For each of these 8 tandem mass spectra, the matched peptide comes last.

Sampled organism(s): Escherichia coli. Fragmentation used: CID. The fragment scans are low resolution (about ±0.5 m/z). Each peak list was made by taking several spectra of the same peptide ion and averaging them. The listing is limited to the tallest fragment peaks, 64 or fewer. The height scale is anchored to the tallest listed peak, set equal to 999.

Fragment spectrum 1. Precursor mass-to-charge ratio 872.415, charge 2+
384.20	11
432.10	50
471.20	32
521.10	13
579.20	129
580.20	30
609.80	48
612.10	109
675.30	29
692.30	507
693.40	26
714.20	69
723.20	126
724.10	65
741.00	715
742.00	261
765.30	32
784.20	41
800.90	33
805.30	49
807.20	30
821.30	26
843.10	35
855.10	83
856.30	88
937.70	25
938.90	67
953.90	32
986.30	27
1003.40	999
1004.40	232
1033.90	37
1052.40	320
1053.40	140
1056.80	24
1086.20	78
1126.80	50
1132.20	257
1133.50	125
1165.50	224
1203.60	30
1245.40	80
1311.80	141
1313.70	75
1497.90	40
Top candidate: DGYYLEPTILFGQNN (0.99)
Chemical formula: C80H114N18O26 | Matched intensity: 78%
Interpreted peaks: y4 (432.10), y5 (579.20), y6 (692.30), y7 (805.30), y9 (1003.40), y10 (1132.20), y11 (1245.40), b5 (612.10), b6 (741.00), b9 (1052.40), b10 (1165.50), y6-NH3 (675.30), y9-NH3 (986.30), b6-H2O (723.20), a4 (471.20), y5 isotope (580.20), y6 isotope (693.40), b6-H2O isotope (724.10), b6 isotope (742.00), y9 isotope (1004.40), b9 isotope (1053.40)

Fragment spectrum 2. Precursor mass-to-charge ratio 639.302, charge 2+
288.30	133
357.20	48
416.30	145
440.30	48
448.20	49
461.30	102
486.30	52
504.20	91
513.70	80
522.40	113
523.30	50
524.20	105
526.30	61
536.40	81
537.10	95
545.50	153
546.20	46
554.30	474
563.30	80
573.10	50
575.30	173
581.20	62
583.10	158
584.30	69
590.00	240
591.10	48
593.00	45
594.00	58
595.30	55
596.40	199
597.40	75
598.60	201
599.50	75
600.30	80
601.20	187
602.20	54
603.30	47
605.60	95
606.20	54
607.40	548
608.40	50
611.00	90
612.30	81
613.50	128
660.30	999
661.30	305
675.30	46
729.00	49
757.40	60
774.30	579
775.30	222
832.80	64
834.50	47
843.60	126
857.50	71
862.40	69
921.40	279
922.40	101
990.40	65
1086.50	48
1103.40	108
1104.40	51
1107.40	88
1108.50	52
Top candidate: GLGEM[Oxidation]NPM[Oxidation]QLR (0.99)
Chemical formula: C51H88N16O18S2 | Matched intensity: 55%
Interpreted peaks: y2 (288.30), y3 (416.30), y4 (563.30), y5 (660.30), y6 (774.30), y7 (921.40), y7^2 (461.30), y9 (1107.40), y9^2 (554.30), y10^2 (611.00), b4 (357.20), b5 (504.20), b8 (862.40), b9 (990.40), b10 (1103.40), y4-NH3 (546.20), y6-NH3 (757.40), b5-H2O (486.30), b6-H2O (600.30), b6-NH3 (601.20), b10-NH3 (1086.50), b6-NH3 isotope (602.20), y5 isotope (661.30), y6 isotope (775.30), y7 isotope (922.40), b10 isotope (1104.40), y9 isotope (1108.50)

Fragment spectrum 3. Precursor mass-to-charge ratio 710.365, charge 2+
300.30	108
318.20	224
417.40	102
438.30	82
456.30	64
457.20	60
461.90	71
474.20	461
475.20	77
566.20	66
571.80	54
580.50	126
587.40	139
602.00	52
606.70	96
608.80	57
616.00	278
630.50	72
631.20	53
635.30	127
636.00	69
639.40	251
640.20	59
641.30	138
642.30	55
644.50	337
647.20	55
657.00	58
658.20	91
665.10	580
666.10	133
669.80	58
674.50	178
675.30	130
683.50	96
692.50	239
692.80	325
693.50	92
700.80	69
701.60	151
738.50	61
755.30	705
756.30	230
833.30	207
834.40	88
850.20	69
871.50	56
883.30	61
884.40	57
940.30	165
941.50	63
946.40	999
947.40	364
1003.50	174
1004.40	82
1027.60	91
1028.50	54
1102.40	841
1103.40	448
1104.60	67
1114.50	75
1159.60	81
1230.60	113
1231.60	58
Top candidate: AAYSSGKPAIGVGAGN (0.99)
Chemical formula: C61H98N18O21 | Matched intensity: 75%
Interpreted peaks: y4 (318.20), y6 (474.20), y7 (587.40), y8 (658.20), y9 (755.30), y10 (883.30), y11 (940.30), y12 (1027.60), y13 (1114.50), y14^2 (639.40), b7 (665.10), b9 (833.30), b10 (946.40), b11 (1003.50), b12 (1102.40), b13 (1159.60), b13^2 (580.50), b14 (1230.60), b14^2 (616.00), b15^2 (644.50), y8-NH3 (641.30), b7-H2O (647.20), b9^2 or y5 (417.40), prec-H2O^2 (701.60), y6 isotope (475.20), y8-NH3 isotope (642.30), b7 isotope (666.10), y9 isotope (756.30), b9 isotope (834.40), b10 isotope (947.40), b11 isotope (1004.40), y12 isotope (1028.50), b12 isotope (1103.40), b14 isotope (1231.60)

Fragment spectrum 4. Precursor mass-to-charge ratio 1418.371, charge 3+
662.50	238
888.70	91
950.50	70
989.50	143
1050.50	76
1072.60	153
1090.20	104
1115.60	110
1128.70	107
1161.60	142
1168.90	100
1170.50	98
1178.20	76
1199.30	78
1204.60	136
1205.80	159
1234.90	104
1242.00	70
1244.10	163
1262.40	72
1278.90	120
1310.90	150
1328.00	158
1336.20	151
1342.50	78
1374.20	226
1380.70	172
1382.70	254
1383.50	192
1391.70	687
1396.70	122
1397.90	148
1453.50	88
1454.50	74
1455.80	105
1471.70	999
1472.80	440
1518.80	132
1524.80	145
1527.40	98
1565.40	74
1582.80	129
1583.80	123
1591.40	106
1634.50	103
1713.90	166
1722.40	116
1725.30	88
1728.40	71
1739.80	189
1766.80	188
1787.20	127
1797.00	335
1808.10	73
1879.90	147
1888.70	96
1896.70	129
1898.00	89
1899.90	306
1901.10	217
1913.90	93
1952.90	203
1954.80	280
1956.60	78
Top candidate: DNLPEELNFKPVADAIFNGGLVGENGAPGINSDIITVDGDR (0.90)
Chemical formula: C185H290N50O65 | Matched intensity: 53%
Interpreted peaks: y6 (662.50), y8 (888.70), y11 (1204.60), y14 (1471.70), y17 (1713.90), y19 (1899.90), y19^2 (950.50), y24^2 (1170.50), y25^2 (1244.10), y27^2 (1336.20), y31^2 (1527.40), y32^2 (1591.40), b12 (1396.70), b16 (1766.80), b17 (1913.90), b25^2 (1328.00), b27^2 (1391.70), b34^2 (1739.80), b37^2 (1896.70), y15-H2O (1524.80), y24-H2O^2 (1161.60), b27-H2O^2 (1382.70), b9 or y10-H2O (1072.60), y14 isotope (1472.80), y19 isotope (1901.10)

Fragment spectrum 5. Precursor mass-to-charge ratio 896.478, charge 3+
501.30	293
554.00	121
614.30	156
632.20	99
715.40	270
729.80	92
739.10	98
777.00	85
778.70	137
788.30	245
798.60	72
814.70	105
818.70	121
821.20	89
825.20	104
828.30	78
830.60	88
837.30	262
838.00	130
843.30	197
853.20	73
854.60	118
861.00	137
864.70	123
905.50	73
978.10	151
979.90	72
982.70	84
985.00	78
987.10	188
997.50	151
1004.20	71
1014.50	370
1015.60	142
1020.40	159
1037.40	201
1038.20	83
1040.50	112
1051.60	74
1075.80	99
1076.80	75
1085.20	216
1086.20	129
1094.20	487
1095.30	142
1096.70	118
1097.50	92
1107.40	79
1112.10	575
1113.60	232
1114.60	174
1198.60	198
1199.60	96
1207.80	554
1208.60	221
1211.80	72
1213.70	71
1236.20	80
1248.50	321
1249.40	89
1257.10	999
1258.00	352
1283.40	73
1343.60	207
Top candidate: C[Carbamidomethyl]INFLEKPSEGSIVVNGQTINLVR (0.99)
Chemical formula: C117H195N33O37S | Matched intensity: 48%
Interpreted peaks: y4 (501.30), y5 (614.30), y6 (715.40), y9 (1014.50), y10 (1113.60), y19^2 (1020.40), b7 (905.50), b14^2 (788.30), b18^2 (987.10), b19^2 (1037.40), b20^2 (1094.20), b23^2 (1257.10), y9-NH3 (997.50), b15-H2O^2 (828.30), b18-H2O^2 (978.10), b20-H2O^2 (1085.20), b22-H2O^2 or y22-H2O^2 (1198.60), y22^2 or b22^2 (1207.80), y9 isotope (1015.60), y10 isotope (1114.60)

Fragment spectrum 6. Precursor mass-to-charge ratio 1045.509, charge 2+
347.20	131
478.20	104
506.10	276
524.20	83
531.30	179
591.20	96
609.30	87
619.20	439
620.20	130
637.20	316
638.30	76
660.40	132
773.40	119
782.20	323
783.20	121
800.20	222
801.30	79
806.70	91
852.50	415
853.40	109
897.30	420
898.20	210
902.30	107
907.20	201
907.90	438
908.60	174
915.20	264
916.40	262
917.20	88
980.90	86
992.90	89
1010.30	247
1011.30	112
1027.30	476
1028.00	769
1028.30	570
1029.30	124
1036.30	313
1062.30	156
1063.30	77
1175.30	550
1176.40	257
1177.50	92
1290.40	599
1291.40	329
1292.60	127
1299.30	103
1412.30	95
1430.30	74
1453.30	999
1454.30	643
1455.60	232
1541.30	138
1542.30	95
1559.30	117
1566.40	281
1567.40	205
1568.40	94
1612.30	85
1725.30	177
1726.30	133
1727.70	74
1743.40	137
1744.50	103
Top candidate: EEQHLYDLC[Carbamidomethyl]ELEALSLK (0.99)
Chemical formula: C91H144N22O32S | Matched intensity: 70%
Interpreted peaks: y3 (347.20), y5 (531.30), y6 (660.40), y7 (773.40), y8 (902.30), y9 (1062.30), y10 (1175.30), y11 (1290.40), y12 (1453.30), y13 (1566.40), y14^2 (852.50), y16^2 (980.90), b4 (524.20), b5 (637.20), b6 (800.20), b7 (915.20), b8 (1028.00), b11 (1430.30), b12 (1559.30), b14 (1743.40), b4-H2O (506.10), b5-H2O (619.20), b6-H2O (782.20), b7-H2O (897.30), b8-H2O (1010.30), b10-H2O (1299.30), b11-H2O (1412.30), b12-H2O (1541.30), prec-H2O^2 (1036.30), b5-H2O isotope (620.20), b5 isotope (638.30), b6 isotope (801.30), y9 isotope (1063.30), y10 isotope (1176.40), y11 isotope (1291.40), y12 isotope (1454.30), b12-H2O isotope (1542.30), y13 isotope (1567.40), b14 isotope (1744.50)

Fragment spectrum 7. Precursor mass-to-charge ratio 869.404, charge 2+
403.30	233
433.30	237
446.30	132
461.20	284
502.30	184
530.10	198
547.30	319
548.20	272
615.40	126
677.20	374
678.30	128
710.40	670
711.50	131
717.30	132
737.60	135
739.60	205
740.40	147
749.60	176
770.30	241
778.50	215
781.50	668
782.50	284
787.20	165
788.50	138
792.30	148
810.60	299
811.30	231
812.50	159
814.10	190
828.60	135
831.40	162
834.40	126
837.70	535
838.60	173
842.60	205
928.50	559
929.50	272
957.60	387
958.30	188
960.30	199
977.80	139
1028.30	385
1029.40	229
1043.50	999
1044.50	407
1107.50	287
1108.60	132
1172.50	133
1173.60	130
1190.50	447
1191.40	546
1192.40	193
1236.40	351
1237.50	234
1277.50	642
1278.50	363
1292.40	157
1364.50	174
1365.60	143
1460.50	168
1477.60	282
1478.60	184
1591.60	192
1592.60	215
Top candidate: E[Glu->pyro-Glu]EGYSFDFAYTSVLK (0.99)
Chemical formula: C82H112N16O26 | Matched intensity: 58%
Interpreted peaks: y4 (446.30), y5 (547.30), y6 (710.40), y7 (781.50), y8 (928.50), y9 (1043.50), y10 (1190.50), y11 (1277.50), y13^2 (749.60), y14^2 (814.10), b4 (461.20), b9 (1028.30), b10 (1191.40), b11 (1292.40), b14 (1591.60), y10-H2O (1172.50), b5-H2O (530.10), b6-H2O (677.20), b7-H2O (792.30), b13-H2O (1460.50), a4 (433.30), b6-H2O isotope (678.30), y6 isotope (711.50), y7 isotope (782.50), y8 isotope (929.50), b9 isotope (1029.40), y9 isotope (1044.50), b10 isotope (1192.40), y11 isotope (1278.50), b14 isotope (1592.60)

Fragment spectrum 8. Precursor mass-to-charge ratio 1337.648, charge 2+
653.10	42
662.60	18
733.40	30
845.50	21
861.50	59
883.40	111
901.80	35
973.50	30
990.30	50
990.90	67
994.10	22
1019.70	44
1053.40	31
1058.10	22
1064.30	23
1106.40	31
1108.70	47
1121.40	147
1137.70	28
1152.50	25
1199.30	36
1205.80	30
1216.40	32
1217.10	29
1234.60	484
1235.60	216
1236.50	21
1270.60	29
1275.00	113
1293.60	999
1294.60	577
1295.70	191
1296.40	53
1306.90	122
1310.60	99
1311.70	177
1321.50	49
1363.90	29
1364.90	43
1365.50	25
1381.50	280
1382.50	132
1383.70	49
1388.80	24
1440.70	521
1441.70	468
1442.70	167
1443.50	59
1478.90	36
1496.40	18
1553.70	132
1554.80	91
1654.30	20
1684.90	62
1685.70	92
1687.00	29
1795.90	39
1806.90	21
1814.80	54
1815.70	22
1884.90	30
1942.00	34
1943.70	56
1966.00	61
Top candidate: AQAYVEAGAEMLFPEAITELAMYR (0.90)
Chemical formula: C120H184N28O37S2 | Matched intensity: 67%
Interpreted peaks: y7 (883.40), y11 (1293.60), y12 (1440.70), y13 (1553.70), y14 (1684.90), y16 (1884.90), y17 (1942.00), b7 (733.40), b9 (861.50), b10 (990.30), b11 (1121.40), b12 (1234.60), b13 (1381.50), y15-H2O (1795.90), b10-NH3 (973.50), b12-H2O (1216.40), b12 isotope (1235.60), y11 isotope (1294.60), b13 isotope (1382.50), y12 isotope (1441.70), y13 isotope (1554.80)